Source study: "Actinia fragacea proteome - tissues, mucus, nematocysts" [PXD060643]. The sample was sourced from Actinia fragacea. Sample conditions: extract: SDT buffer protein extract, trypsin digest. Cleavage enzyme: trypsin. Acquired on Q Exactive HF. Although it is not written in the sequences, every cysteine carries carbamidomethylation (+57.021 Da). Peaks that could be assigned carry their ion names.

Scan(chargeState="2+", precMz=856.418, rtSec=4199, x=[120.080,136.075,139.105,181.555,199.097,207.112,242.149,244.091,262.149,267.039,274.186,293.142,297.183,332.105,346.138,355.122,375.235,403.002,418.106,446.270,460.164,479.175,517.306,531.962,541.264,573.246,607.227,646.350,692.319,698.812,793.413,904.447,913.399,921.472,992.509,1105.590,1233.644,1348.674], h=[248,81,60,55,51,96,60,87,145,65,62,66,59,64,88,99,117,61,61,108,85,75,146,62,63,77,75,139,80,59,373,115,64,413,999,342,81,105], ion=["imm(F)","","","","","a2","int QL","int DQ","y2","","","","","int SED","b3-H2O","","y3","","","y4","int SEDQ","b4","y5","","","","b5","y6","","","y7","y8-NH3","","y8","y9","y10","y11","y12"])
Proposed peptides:
- FSEDQLAQFEAAISR [high, 99%]
Mods: none; Molecular formula: C75H114N20O26; Theoretical neutral mass: 1710.8213 Da; Explained intensity: 78%; Bond coverage: 11 of 14; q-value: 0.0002; Source protein: Hemicentin-1-like (LOC116297261, A0A6P8I0R0); Protein positions: 622-636; Residues whose order the peaks leave open: F1-E3, S14-R15